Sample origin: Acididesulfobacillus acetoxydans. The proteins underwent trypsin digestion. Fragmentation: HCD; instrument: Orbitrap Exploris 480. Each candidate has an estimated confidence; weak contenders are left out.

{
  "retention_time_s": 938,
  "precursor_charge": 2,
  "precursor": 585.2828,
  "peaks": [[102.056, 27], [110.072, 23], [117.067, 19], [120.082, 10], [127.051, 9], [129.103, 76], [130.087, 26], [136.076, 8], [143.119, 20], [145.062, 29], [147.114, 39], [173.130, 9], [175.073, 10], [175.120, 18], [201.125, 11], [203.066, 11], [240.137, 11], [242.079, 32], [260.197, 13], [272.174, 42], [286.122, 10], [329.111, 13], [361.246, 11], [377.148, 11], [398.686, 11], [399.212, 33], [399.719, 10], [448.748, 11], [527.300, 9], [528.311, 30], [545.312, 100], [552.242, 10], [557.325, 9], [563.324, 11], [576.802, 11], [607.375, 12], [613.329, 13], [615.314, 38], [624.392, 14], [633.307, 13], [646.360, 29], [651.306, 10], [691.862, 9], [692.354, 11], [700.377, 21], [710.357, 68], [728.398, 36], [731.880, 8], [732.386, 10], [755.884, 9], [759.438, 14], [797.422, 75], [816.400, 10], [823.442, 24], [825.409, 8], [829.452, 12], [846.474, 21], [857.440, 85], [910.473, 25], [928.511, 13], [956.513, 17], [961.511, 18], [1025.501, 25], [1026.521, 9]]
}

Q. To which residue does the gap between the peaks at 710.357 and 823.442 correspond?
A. The gap is 113.085, which matches leucine or isoleucine (L/I), residue mass 113.084.

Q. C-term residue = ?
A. It is lysine (K).

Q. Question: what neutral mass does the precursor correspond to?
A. Evaluating 2 × (m/z − 1.00728) gives 1168.551 Da.

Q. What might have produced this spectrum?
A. GSDSIM[Oxidation]W[Oxidation]TLK (90%)

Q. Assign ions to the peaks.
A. [(117.067, "a2"), (127.051, "b2-H2O"), (129.103, "y1-H2O"), (130.087, "y1-NH3"), (145.062, "b2"), (147.114, "y1"), (242.079, "b3-H2O"), (260.197, "y2"), (329.111, "b4-H2O"), (361.246, "y3"), (545.312, "y4-H2O"), (563.324, "y4"), (646.360, "y5-CH4SO"), (692.354, "y5-H2O"), (710.357, "y5"), (759.438, "y6-CH4SO"), (823.442, "y6"), (846.474, "y7-CH4SO"), (910.473, "y7"), (1025.501, "y8")]